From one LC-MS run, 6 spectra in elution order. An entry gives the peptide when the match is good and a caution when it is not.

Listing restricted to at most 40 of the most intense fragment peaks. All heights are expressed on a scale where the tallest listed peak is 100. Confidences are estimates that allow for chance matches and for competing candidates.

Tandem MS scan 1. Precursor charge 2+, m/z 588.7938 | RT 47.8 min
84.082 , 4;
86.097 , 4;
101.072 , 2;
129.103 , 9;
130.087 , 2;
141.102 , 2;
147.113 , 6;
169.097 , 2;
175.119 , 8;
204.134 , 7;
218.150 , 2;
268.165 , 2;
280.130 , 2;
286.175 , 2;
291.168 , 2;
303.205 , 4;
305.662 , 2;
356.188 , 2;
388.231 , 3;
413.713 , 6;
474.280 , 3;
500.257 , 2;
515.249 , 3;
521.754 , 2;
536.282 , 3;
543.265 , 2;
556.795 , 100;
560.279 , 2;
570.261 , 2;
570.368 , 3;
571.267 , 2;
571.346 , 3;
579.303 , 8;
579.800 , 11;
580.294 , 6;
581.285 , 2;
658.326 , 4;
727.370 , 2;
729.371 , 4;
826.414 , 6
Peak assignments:
175.119 y1
727.370 b7
101.072 a2
556.795 prec-CH4SO(2+)
86.097 immonium L/I
Call: AGREEALM[Oxidation]QR 0.60

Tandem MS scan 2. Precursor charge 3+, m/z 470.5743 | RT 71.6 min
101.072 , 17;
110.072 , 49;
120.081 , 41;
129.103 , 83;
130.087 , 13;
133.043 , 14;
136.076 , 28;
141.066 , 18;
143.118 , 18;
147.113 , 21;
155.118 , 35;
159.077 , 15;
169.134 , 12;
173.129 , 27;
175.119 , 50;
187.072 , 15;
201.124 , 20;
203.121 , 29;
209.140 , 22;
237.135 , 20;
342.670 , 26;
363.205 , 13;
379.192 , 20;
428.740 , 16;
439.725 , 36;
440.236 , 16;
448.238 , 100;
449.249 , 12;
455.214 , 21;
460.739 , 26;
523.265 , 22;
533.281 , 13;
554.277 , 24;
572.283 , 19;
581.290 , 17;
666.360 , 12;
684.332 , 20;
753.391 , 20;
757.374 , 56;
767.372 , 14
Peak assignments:
175.119 y1
523.265 y4
757.374 y6
379.192 y6(2+)
237.135 b2
554.277 b5
209.140 a2
110.072 immonium H
120.081 immonium F
Call: HVAM[Oxidation]VVPHSFNR 0.98
PTMs: oxidation on M4
Monoisotopic mass: 1408.7034 Da
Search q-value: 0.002
Stretches of unproven order: H1-V2, A3-V5, P7-H8, S9-N11

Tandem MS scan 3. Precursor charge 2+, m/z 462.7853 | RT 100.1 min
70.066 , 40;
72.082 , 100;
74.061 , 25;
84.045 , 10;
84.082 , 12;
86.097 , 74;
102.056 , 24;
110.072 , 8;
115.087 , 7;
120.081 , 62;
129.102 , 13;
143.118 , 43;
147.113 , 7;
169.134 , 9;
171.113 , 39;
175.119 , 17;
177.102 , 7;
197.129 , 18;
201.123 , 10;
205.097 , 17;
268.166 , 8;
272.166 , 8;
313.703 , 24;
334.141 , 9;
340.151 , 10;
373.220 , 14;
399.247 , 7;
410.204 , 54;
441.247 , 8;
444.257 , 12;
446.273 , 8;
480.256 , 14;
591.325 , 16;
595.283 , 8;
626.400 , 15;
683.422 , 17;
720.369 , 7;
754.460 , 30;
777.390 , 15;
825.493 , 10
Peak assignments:
175.119 y1
626.400 y6
313.703 y6(2+)
683.422 y7
754.460 y8
825.493 y9
171.113 b2
143.118 a2
268.166 int. PGL
70.066 immonium P
72.082 immonium V
86.097 immonium L/I
Call: VAAGPGLLAR 0.99
PTMs: none
Monoisotopic mass: 923.5553 Da
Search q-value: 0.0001
Stretches of unproven order: P5-A9

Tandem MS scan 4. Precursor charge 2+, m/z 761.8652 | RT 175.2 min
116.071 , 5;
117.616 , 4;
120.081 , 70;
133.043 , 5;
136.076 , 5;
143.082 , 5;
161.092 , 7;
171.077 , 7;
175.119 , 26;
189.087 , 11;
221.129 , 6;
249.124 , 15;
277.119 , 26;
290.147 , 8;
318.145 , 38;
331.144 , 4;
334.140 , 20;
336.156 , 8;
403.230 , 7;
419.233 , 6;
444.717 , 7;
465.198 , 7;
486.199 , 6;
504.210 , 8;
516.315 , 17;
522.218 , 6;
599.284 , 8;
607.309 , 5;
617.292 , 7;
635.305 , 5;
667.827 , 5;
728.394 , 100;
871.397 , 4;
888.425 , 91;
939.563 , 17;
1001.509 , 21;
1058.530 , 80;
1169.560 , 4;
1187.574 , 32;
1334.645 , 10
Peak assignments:
175.119 y1
290.147 y2
403.230 y3
516.315 y4
728.394 y6
888.425 y7
444.717 y7(2+)
1001.509 y8
1058.530 y9
1187.574 y10
1334.645 y11
667.827 y11(2+)
189.087 b2
336.156 b3
465.198 b4
522.218 b5
635.305 b6
871.397 y7-NH3
1169.560 y10-H2O
171.077 b2-H2O
318.145 b3-H2O
504.210 b5-H2O
617.292 b6-H2O
161.092 a2
607.309 a6
221.129 int. TF-CO
249.124 int. TF
277.119 int. FE
331.144 int. GLC[Carbamidomethyl]
334.140 int. FEG
486.199 int. LC[Carbamidomethyl]PD
120.081 immonium F
133.043 immonium C(cam)
Call: STFEGLC[Carbamidomethyl]PDLLDR 0.99
PTMs: carbamidomethylation on C7
Monoisotopic mass: 1521.7133 Da
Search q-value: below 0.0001
Stretches of unproven order: S1-T2, P8-D9

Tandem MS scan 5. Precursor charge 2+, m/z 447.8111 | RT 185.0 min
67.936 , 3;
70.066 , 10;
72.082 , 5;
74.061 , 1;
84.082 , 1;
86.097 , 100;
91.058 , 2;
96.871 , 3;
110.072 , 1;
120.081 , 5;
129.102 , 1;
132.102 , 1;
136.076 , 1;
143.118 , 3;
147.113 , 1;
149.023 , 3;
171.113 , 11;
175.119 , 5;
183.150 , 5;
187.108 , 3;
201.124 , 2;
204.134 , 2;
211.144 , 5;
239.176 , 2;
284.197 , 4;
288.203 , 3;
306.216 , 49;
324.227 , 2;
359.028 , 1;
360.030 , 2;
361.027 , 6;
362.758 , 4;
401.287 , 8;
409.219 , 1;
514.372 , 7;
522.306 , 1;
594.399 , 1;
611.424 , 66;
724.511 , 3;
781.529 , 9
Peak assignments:
175.119 y1
288.203 y2
401.287 y3
514.372 y4
611.424 y5
306.216 y5(2+)
724.511 y6
362.758 y6(2+)
781.529 y7
171.113 b2
284.197 b3
594.399 y5-NH3
143.118 a2
183.150 int. LP-CO
211.144 int. LP
324.227 int. LPL
70.066 immonium P
86.097 immonium L/I
Call: LGLPLLIR 0.90; alternatively IGLPLLLR 0.10
PTMs: none
Monoisotopic mass: 893.6062 Da
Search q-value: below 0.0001
Stretches of unproven order: none

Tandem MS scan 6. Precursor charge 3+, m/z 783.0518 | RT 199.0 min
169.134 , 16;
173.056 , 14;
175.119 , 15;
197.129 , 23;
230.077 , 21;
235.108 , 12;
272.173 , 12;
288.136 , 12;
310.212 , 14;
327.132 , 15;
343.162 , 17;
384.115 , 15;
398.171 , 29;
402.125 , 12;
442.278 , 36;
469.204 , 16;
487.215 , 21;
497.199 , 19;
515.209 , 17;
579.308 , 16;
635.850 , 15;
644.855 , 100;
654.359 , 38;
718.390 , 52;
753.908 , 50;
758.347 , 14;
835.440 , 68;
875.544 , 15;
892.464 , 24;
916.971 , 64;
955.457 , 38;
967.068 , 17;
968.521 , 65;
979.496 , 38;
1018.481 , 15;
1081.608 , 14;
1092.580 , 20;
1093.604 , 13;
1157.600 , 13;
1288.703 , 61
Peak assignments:
175.119 y1
272.173 y2
442.278 y4
654.359 y6
892.464 y8
979.496 y9
1092.580 y10
1288.703 y12
644.855 y12(2+)
718.390 y13(2+)
753.908 y14(2+)
835.440 y15(2+)
916.971 y16(2+)
173.056 b2
402.125 b5
515.209 b6
635.850 y12-H2O(2+)
384.115 b5-H2O
497.199 b6-H2O
487.215 a6
169.134 int. PV-CO
197.129 int. PV
230.077 int. DGG
235.108 int. YA
310.212 int. PVL
327.132 int. YY
343.162 int. DGGL
398.171 int. YYA
Call: GDDGGLYYAFPVLSHTPDGLPR 0.99
PTMs: none
Monoisotopic mass: 2346.1281 Da
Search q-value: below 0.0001
Stretches of unproven order: G1-D2, D3-G5, P11-V12, H15-T16, P17-D18, G19-L20

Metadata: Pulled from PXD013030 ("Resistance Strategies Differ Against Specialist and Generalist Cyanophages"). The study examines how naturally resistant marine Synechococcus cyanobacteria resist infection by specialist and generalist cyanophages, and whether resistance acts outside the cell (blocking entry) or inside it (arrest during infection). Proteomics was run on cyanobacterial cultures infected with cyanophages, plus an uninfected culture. Conditions of this sample: organism: Synechococcus; treatment: cyanophage infection. Proteins were digested with trypsin. Acquired on Q Exactive with HCD.